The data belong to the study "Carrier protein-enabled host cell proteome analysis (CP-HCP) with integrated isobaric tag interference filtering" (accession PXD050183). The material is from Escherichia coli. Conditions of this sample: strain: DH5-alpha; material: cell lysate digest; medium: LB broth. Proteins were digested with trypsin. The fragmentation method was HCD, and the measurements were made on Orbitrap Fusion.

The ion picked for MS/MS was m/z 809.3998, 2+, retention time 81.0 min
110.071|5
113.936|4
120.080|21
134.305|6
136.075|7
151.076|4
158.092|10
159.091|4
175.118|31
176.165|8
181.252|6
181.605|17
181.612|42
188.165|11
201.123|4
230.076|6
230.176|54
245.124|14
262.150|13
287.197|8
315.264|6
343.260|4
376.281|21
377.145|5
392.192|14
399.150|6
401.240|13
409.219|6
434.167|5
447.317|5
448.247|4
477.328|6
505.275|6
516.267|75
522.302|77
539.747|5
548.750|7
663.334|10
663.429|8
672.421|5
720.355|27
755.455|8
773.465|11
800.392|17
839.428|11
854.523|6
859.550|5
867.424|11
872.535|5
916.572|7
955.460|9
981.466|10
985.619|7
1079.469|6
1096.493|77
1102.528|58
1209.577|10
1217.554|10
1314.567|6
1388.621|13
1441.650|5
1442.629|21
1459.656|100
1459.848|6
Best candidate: (tmt)-GNDFGFNDIFSR
Confidence: 99%
Other contenders: none
Elemental formula: C70[13C]4H105N18[15N]O22
Precursor error: +4.0 ppm
Explained intensity: 56%
Bonds covered: 11 of 11
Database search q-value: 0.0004
Protein: Phosphoheptose isomerase (gmhA, P63225)
Position in protein: 92-103
Taxon: Escherichia coli
Measured neutral mass: 1616.785 Da
Specificity: one end was not made by the enzyme
Order not shown by the fragments: none
Interpreted peaks: 120.080 immonium F, 158.092 y1-NH3, 175.118 y1, 230.076 internal ND, 245.124 y2-NH3, 262.150 y2, 287.197 b1, 377.145 internal NDF, 392.192 y3-NH3, 401.240 b2, 409.219 y3, 434.167 internal NDFG, 505.275 y4-NH3, 516.267 b3, 522.302 y4, 663.334 b4, 720.355 b5, 800.392 precursor-H2O^2, 839.428 a6, 867.424 b6, 955.460 y8, 981.466 b7, 1079.469 b8-NH3, 1096.493 b8, 1102.528 y9, 1209.577 b9, 1217.554 y10, 1314.567 y11-NH3